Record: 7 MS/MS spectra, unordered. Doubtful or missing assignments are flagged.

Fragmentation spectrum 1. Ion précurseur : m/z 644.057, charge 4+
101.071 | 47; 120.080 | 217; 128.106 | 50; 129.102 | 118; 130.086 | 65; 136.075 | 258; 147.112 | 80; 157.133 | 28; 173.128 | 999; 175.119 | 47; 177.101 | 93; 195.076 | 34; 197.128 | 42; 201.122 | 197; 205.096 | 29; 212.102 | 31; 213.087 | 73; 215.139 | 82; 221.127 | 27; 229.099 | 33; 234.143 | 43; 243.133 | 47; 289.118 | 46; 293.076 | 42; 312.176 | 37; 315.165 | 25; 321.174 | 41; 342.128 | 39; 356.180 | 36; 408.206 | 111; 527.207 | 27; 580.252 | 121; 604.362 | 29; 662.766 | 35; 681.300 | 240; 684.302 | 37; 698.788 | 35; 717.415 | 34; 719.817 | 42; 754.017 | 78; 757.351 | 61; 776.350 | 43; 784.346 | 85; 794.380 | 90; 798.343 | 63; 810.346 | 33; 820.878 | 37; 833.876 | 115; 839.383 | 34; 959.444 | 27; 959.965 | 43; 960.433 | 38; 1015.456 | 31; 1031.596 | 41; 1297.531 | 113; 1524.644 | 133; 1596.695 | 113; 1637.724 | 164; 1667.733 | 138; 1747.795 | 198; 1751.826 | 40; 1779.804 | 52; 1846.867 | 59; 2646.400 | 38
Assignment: not identified
Precursor neutral mass: 2572.199 Da

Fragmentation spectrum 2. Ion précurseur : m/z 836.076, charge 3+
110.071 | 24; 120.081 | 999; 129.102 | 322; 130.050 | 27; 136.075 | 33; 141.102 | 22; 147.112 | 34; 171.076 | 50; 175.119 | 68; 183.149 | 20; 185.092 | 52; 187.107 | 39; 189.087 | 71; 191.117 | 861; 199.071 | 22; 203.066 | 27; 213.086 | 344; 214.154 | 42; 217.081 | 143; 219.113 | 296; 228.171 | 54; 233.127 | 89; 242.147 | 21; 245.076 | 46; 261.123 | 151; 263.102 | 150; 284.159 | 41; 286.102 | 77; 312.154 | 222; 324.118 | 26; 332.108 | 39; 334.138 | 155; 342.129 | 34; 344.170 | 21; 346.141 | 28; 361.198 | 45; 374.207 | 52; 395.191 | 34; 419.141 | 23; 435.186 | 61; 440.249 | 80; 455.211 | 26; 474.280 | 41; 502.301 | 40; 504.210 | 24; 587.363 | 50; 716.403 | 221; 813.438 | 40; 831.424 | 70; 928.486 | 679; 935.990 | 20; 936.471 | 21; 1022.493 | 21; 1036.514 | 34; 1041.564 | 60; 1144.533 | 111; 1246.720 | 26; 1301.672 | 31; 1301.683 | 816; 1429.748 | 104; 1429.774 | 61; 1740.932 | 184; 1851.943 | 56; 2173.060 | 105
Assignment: AFDTSDEPD[Methyl]AKPYLPEEILWR, less likely; or AFDTSDEPDAKPYLPE[Methyl]EILWR, less likely; or AFDTSD[Methyl]EPDAKPYLPEEILWR, less likely
The doubt is over which residue is modified.
Precursor neutral mass: 2505.206 Da
Annotation (top candidate):
110.071 | 24 <unknown>; 120.081 | 999 <F immonium>; 129.102 | 322 <unknown>; 130.050 | 27 <unknown>; 136.075 | 33 <Y immonium>; 141.102 | 22 <unknown>; 147.112 | 34 <unknown>; 171.076 | 50 <int(TS-H2O)>; 175.119 | 68 <y(1)>; 183.149 | 20 <unknown>; 185.092 | 52 <unknown>; 187.107 | 39 <unknown>; 189.087 | 71 <int(TS)>; 191.117 | 861 <a(2)>; 199.071 | 22 <int(DT-H2O)>; 203.066 | 27 <int(SD)>; 213.086 | 344 <unknown>; 214.154 | 42 <unknown>; 217.081 | 143 <int(DT)>; 219.113 | 296 <b(2)>; 228.171 | 54 <unknown>; 233.127 | 89 <int(PY-CO)>; 242.147 | 21 <unknown>; 245.076 | 46 <int(DE)>; 261.123 | 151 <int(PY)>; 263.102 | 150 <int(FD)>; 284.159 | 41 <unknown>; 286.102 | 77 <unknown>; 312.154 | 222 <unknown>; 324.118 | 26 <int(DEP-H2O)>; 332.108 | 39 <int(SDE)>; 334.138 | 155 <b(3)>; 342.129 | 34 <int(DEP)>; 344.170 | 21 <y(2)-NH3>; 346.141 | 28 <unknown>; 361.198 | 45 <y(2)>; 374.207 | 52 <int(PYL)>; 395.191 | 34 <unknown>; 419.141 | 23 <int(DTSD)>; 435.186 | 61 <b(4)>; 440.249 | 80 <unknown>; 455.211 | 26 <unknown>; 474.280 | 41 <y(3)>; 502.301 | 40 <int(KPYL)>; 504.210 | 24 <b(5)-H2O>; 587.363 | 50 <y(4)>; 716.403 | 221 <y(5)>; 813.438 | 40 <y(13)-H2O^2+>; 831.424 | 70 <unknown>; 928.486 | 679 <unknown>; 935.990 | 20 <unknown>; 936.471 | 21 <unknown>; 1022.493 | 21 <unknown>; 1036.514 | 34 <y(17)^2+>; 1041.564 | 60 <unknown>; 1144.533 | 111 <unknown>; 1246.720 | 26 <unknown>; 1301.672 | 31 <unknown>; 1301.683 | 816 <unknown>; 1429.748 | 104 <unknown>; 1429.774 | 61 <unknown>; 1740.932 | 184 <y(14)>; 1851.943 | 56 <y(15)-H2O>; 2173.060 | 105 <y(18)>

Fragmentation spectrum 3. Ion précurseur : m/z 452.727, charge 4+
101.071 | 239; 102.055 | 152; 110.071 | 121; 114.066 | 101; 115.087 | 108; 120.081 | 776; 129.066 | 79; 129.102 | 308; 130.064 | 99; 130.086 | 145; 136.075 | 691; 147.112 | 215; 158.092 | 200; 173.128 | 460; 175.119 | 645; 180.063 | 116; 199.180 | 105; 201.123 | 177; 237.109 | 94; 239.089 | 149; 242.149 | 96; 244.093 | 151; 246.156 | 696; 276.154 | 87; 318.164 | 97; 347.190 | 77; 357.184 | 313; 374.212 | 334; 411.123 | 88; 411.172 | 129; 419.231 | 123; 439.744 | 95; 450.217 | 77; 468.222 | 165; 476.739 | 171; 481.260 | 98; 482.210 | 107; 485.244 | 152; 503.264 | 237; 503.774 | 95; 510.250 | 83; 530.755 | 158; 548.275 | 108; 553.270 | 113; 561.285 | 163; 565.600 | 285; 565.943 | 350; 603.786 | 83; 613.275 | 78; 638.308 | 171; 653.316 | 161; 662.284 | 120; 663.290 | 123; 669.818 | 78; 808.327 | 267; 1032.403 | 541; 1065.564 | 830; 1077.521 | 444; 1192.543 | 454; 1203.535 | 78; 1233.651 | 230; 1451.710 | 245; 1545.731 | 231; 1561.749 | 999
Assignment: LDQLIYVPLPDEQAR and a calcium ion in place of two protons (+37.947 Da), position not fixed by the fragments, highly likely
Precursor neutral mass: 1806.879 Da
Annotation:
101.071 | 239 <Q immonium>; 102.055 | 152 <E immonium>; 110.071 | 121 <unknown>; 114.066 | 101 <unknown>; 115.087 | 108 <unknown>; 120.081 | 776 <unknown>; 129.066 | 79 <unknown>; 129.102 | 308 <unknown>; 130.064 | 99 <unknown>; 130.086 | 145 <unknown>; 136.075 | 691 <Y immonium>; 147.112 | 215 <unknown>; 158.092 | 200 <y(1)-NH3>; 173.128 | 460 <unknown>; 175.119 | 645 <y(1)>; 180.063 | 116 <unknown>; 199.180 | 105 <unknown>; 201.123 | 177 <a(2)>; 237.109 | 94 <unknown>; 239.089 | 149 <unknown>; 242.149 | 96 <unknown>; 244.093 | 151 <unknown>; 246.156 | 696 <y(2)>; 276.154 | 87 <unknown>; 318.164 | 97 <unknown>; 347.190 | 77 <unknown>; 357.184 | 313 <y(3)-NH3>; 374.212 | 334 <y(3)>; 411.123 | 88 <unknown>; 411.172 | 129 <unknown>; 419.231 | 123 <unknown>; 439.744 | 95 <unknown>; 450.217 | 77 <unknown>; 468.222 | 165 <unknown>; 476.739 | 171 <unknown>; 481.260 | 98 <unknown>; 482.210 | 107 <y(8)^2+>; 485.244 | 152 <y(4)-H2O>; 503.264 | 237 <y(4)>; 503.774 | 95 <unknown>; 510.250 | 83 <unknown>; 530.755 | 158 <unknown>; 548.275 | 108 <unknown>; 553.270 | 113 <unknown>; 561.285 | 163 <unknown>; 565.600 | 285 <unknown>; 565.943 | 350 <unknown>; 603.786 | 83 <unknown>; 613.275 | 78 <y(10)^2+>; 638.308 | 171 <unknown>; 653.316 | 161 <unknown>; 662.284 | 120 <unknown>; 663.290 | 123 <unknown>; 669.818 | 78 <y(11)^2+>; 808.327 | 267 <unknown>; 1032.403 | 541 <unknown>; 1065.564 | 830 <unknown>; 1077.521 | 444 <unknown>; 1192.543 | 454 <unknown>; 1203.535 | 78 <unknown>; 1233.651 | 230 <unknown>; 1451.710 | 245 <y(12)>; 1545.731 | 231 <b(13)-NH3>; 1561.749 | 999 <y(13)-H2O>

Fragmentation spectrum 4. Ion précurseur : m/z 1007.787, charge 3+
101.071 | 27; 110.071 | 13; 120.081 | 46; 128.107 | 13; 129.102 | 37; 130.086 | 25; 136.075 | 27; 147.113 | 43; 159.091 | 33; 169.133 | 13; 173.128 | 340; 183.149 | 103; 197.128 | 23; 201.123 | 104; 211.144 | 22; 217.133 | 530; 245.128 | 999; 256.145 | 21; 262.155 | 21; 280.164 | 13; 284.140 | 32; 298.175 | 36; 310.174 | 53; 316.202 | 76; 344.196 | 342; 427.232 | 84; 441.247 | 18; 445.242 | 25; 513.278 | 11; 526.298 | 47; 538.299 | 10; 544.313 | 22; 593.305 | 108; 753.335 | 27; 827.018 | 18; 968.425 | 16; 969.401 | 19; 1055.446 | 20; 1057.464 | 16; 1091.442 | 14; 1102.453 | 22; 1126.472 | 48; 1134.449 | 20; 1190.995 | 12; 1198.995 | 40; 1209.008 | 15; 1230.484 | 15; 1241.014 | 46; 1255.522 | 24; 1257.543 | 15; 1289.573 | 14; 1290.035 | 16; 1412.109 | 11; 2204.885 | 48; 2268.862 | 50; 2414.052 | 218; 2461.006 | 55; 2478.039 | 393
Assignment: TVPFVPISGWNGDNM[Oxidation]IEASTNC[Carbamidomethyl]PWYK + a sodium ion in place of a proton (+21.982 Da) (site open), highly likely
Precursor neutral mass: 3020.339 Da
Annotation:
101.071 | 27 <unknown>; 110.071 | 13 <unknown>; 120.081 | 46 <F immonium>; 128.107 | 13 <unknown>; 129.102 | 37 <y(1)-H2O>; 130.086 | 25 <y(1)-NH3>; 136.075 | 27 <Y immonium>; 147.113 | 43 <y(1)>; 159.091 | 33 <W immonium>; 169.133 | 13 <unknown>; 173.128 | 340 <a(2)>; 183.149 | 103 <unknown>; 197.128 | 23 <unknown>; 201.123 | 104 <b(2)>; 211.144 | 22 <unknown>; 217.133 | 530 <unknown>; 245.128 | 999 <unknown>; 256.145 | 21 <unknown>; 262.155 | 21 <unknown>; 280.164 | 13 <b(3)-H2O>; 284.140 | 32 <unknown>; 298.175 | 36 <b(3)>; 310.174 | 53 <y(2)>; 316.202 | 76 <unknown>; 344.196 | 342 <int(VPF)>; 427.232 | 84 <b(4)-H2O>; 441.247 | 18 <int(PFVP)>; 445.242 | 25 <b(4)>; 513.278 | 11 <unknown>; 526.298 | 47 <b(5)-H2O>; 538.299 | 10 <unknown>; 544.313 | 22 <b(5)>; 593.305 | 108 <y(4)>; 753.335 | 27 <y(5)>; 827.018 | 18 <unknown>; 968.425 | 16 <y(7)>; 969.401 | 19 <unknown>; 1055.446 | 20 <y(8)>; 1057.464 | 16 <unknown>; 1091.442 | 14 <unknown>; 1102.453 | 22 <y(19)-CH4SO^2+>; 1126.472 | 48 <unknown>; 1134.449 | 20 <y(19)^2+>; 1190.995 | 12 <y(20)^2+>; 1198.995 | 40 <unknown>; 1209.008 | 15 <unknown>; 1230.484 | 15 <unknown>; 1241.014 | 46 <unknown>; 1255.522 | 24 <y(10)>; 1257.543 | 15 <unknown>; 1289.573 | 14 <unknown>; 1290.035 | 16 <unknown>; 1412.109 | 11 <unknown>; 2204.885 | 48 <unknown>; 2268.862 | 50 <unknown>; 2414.052 | 218 <unknown>; 2461.006 | 55 <y(21)-NH3>; 2478.039 | 393 <y(21)>

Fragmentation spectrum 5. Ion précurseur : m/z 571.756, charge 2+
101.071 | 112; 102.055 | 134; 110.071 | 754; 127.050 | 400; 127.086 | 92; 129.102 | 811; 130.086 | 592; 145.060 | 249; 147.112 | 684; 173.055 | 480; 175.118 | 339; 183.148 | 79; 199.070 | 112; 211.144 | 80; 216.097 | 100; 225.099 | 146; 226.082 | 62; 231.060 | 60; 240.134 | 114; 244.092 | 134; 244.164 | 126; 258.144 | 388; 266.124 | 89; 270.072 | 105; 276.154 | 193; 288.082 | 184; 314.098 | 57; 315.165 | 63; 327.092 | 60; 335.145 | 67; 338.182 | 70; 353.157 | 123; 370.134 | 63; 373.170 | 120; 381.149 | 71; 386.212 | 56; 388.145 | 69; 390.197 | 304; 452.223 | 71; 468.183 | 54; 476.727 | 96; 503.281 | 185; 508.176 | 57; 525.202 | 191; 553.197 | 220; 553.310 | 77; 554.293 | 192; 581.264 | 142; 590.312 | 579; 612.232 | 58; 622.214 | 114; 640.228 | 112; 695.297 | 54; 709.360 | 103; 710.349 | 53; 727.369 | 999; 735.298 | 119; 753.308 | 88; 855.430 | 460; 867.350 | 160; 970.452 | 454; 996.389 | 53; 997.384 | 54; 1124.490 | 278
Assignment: GN[Deamidated]DGAHSINEK, almost certain
Mods: deamidation on N2
Calculated mass: 1141.5000 Da
Matched intensity: 79%
Bond coverage: 8 of 10
Precursor neutral mass: 1141.497 Da
Annotation:
101.071 | 112 <unknown>; 102.055 | 134 <E immonium>; 110.071 | 754 <H immonium>; 127.050 | 400 <unknown>; 127.086 | 92 <unknown>; 129.102 | 811 <y(1)-H2O>; 130.086 | 592 <y(1)-NH3>; 145.060 | 249 <a(2)>; 147.112 | 684 <y(1)>; 173.055 | 480 <b(2)>; 175.118 | 339 <unknown>; 183.148 | 79 <unknown>; 199.070 | 112 <unknown>; 211.144 | 80 <unknown>; 216.097 | 100 <int(NE-CO)>; 225.099 | 146 <int(HS)>; 226.082 | 62 <int(NE-H2O)>; 231.060 | 60 <int(N[Deamidated]D)>; 240.134 | 114 <unknown>; 244.092 | 134 <int(NE)>; 244.164 | 126 <unknown>; 258.144 | 388 <y(2)-H2O>; 266.124 | 89 <int(GAH)>; 270.072 | 105 <b(3)-H2O>; 276.154 | 193 <y(2)>; 288.082 | 184 <b(3)>; 314.098 | 57 <unknown>; 315.165 | 63 <int(SIN)>; 327.092 | 60 <b(4)-H2O>; 335.145 | 67 <unknown>; 338.182 | 70 <int(HSI)>; 353.157 | 123 <int(GAHS)>; 370.134 | 63 <unknown>; 373.170 | 120 <y(3)-NH3>; 381.149 | 71 <int(DGAH)>; 386.212 | 56 <unknown>; 388.145 | 69 <unknown>; 390.197 | 304 <y(3)>; 452.223 | 71 <int(HSIN)>; 468.183 | 54 <unknown>; 476.727 | 96 <y(9)-H2O^2+>; 503.281 | 185 <y(4)>; 508.176 | 57 <unknown>; 525.202 | 191 <a(6)>; 553.197 | 220 <b(6)>; 553.310 | 77 <unknown>; 554.293 | 192 <unknown>; 581.264 | 142 <unknown>; 590.312 | 579 <y(5)>; 612.232 | 58 <a(7)>; 622.214 | 114 <b(7)-H2O>; 640.228 | 112 <b(7)>; 695.297 | 54 <unknown>; 709.360 | 103 <y(6)-H2O>; 710.349 | 53 <y(6)-NH3>; 727.369 | 999 <y(6)>; 735.298 | 119 <b(8)-H2O>; 753.308 | 88 <b(8)>; 855.430 | 460 <y(8)>; 867.350 | 160 <b(9)>; 970.452 | 454 <y(9)>; 996.389 | 53 <b(10)>; 997.384 | 54 <b(10) isotope>; 1124.490 | 278 <unknown>

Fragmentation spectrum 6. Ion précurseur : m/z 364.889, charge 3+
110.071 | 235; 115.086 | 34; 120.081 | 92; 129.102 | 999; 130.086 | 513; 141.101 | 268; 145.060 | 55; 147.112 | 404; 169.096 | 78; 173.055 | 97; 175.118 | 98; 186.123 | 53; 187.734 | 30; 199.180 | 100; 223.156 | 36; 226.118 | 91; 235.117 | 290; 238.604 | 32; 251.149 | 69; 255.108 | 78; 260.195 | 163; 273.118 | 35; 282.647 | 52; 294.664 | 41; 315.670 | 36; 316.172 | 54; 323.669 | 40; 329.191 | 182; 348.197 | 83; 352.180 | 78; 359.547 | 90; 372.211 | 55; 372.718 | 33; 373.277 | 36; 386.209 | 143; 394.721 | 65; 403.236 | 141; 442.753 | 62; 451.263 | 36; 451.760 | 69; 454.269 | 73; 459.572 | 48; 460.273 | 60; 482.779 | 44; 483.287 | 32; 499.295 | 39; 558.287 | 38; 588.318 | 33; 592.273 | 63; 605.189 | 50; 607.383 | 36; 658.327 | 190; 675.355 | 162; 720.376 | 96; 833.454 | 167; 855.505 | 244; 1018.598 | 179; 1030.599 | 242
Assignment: KGDK[Carbamidomethyl]PHLLK, about even; or K[Carbamidomethyl]GDKPHLLK, less likely
The doubt is over which residue is modified.
Precursor neutral mass: 1091.645 Da
Annotation (top candidate):
110.071 | 235 <H immonium>; 115.086 | 34 <unknown>; 120.081 | 92 <unknown>; 129.102 | 999 <y(1)-H2O>; 130.086 | 513 <y(1)-NH3>; 141.101 | 268 <unknown>; 145.060 | 55 <unknown>; 147.112 | 404 <y(1)>; 169.096 | 78 <b(2)-NH3>; 173.055 | 97 <unknown>; 175.118 | 98 <unknown>; 186.123 | 53 <b(2)>; 187.734 | 30 <unknown>; 199.180 | 100 <unknown>; 223.156 | 36 <unknown>; 226.118 | 91 <unknown>; 235.117 | 290 <unknown>; 238.604 | 32 <unknown>; 251.149 | 69 <unknown>; 255.108 | 78 <unknown>; 260.195 | 163 <y(2)>; 273.118 | 35 <unknown>; 282.647 | 52 <unknown>; 294.664 | 41 <unknown>; 315.670 | 36 <unknown>; 316.172 | 54 <unknown>; 323.669 | 40 <unknown>; 329.191 | 182 <unknown>; 348.197 | 83 <unknown>; 352.180 | 78 <b(6)-NH3^2+>; 359.547 | 90 <unknown>; 372.211 | 55 <unknown>; 372.718 | 33 <unknown>; 373.277 | 36 <y(3)>; 386.209 | 143 <unknown>; 394.721 | 65 <unknown>; 403.236 | 141 <unknown>; 442.753 | 62 <unknown>; 451.263 | 36 <unknown>; 451.760 | 69 <unknown>; 454.269 | 73 <y(7)^2+>; 459.572 | 48 <unknown>; 460.273 | 60 <unknown>; 482.779 | 44 <y(8)^2+>; 483.287 | 32 <unknown>; 499.295 | 39 <unknown>; 558.287 | 38 <unknown>; 588.318 | 33 <unknown>; 592.273 | 63 <unknown>; 605.189 | 50 <unknown>; 607.383 | 36 <y(5)>; 658.327 | 190 <unknown>; 675.355 | 162 <unknown>; 720.376 | 96 <b(6)>; 833.454 | 167 <b(7)>; 855.505 | 244 <unknown>; 1018.598 | 179 <unknown>; 1030.599 | 242 <unknown>

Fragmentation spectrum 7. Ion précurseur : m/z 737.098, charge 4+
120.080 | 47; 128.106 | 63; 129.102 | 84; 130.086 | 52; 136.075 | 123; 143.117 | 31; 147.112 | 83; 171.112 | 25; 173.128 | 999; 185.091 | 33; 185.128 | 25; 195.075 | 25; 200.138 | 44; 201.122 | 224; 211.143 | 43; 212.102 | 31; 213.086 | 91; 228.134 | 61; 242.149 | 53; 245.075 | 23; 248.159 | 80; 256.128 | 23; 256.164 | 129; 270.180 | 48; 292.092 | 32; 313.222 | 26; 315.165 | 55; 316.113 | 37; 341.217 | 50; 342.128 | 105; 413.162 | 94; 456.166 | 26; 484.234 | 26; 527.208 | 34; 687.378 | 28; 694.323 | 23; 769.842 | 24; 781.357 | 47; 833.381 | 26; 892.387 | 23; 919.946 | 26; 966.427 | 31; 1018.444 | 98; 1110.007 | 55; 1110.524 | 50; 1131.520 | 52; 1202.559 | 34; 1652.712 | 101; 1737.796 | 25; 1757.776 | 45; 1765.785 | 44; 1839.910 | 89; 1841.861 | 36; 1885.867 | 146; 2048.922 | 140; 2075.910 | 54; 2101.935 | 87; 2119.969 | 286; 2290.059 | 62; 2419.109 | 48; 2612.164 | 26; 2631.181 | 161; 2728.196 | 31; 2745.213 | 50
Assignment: no confident match
Precursor neutral mass: 2944.363 Da

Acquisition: Taxon: Saccharomycopsis capsularis. Enzyme used for proteolysis: trypsin. Measurements were performed with Q Exactive as the instrument. Where isotope peaks gave a fragment's charge, it was converted to its singly charged m/z.